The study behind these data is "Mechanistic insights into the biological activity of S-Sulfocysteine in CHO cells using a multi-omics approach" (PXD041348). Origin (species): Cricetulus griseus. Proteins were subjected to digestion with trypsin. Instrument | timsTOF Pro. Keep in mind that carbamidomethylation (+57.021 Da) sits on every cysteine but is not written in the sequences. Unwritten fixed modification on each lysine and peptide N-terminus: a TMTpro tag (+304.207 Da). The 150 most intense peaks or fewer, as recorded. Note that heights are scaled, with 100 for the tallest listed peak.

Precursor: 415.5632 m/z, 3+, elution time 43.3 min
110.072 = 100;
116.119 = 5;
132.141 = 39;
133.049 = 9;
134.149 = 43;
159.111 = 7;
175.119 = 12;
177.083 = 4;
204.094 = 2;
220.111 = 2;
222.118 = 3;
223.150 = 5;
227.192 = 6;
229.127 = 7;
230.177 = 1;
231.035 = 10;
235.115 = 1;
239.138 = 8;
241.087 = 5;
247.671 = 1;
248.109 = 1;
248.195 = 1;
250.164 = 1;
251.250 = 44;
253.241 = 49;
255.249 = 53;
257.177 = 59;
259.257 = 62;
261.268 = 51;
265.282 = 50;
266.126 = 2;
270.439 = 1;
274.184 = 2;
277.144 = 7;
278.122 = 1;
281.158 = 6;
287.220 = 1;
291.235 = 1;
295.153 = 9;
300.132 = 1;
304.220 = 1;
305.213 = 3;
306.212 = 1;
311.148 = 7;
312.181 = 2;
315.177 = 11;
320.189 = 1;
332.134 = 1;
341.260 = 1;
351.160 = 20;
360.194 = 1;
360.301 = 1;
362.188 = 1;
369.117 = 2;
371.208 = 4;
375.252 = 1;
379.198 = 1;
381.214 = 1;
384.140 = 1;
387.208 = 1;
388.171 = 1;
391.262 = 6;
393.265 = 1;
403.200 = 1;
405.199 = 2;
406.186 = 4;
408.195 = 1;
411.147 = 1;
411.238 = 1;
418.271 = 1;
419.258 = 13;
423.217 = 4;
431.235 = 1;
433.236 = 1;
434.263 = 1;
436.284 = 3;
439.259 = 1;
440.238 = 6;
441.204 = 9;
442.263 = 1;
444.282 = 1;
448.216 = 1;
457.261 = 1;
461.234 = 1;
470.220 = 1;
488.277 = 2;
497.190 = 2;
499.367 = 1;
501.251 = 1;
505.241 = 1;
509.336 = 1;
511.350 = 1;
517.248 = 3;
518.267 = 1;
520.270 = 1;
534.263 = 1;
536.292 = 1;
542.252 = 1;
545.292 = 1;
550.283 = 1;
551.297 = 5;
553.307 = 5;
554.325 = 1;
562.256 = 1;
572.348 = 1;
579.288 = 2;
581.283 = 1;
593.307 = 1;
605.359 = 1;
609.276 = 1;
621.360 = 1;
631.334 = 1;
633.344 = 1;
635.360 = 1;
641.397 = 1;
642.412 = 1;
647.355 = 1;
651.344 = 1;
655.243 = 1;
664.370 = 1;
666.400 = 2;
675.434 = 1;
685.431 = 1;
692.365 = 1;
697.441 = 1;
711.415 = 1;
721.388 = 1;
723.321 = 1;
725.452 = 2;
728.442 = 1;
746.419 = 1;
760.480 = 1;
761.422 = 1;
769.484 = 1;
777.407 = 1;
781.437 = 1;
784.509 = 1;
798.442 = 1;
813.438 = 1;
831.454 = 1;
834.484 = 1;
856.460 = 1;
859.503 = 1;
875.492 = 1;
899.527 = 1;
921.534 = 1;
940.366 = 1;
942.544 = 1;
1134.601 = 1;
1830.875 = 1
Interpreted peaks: 110.072 = Imm-H | 132.141 = tag reporter | 134.149 = tag reporter | 175.119 = y1 | 295.153 = y2-NH3 | 305.213 = whole tag | 312.181 = y2 | 387.208 = int(CLL) | 391.262 = a1 | 419.258 = b1 | 440.238 = y3 | 536.292 = y4-NH3 | 551.297 = a2 | 562.256 = b2-NH3 | 579.288 = b2 | 664.370 = a3 | 666.400 = y5 | 692.365 = b3
Suggested sequence: NCLLQHR
Reliability: strong
Other contenders: nothing close
Modifications: only the fixed ones; Elemental formula: C46[13C]7H90N16[15N]2O14S; Monoisotopic mass: 1243.6780 Da; Precursor error: -8.2 ppm; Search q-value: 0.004; Source protein: Apoptotic protease-activating factor 1 (LOC100758500, A0A8C2MMH6); Residues: 7-13; Protein's organism: Cricetulus griseus; Neutral mass: 1243.668 Da; Residues whose order the peaks leave open: none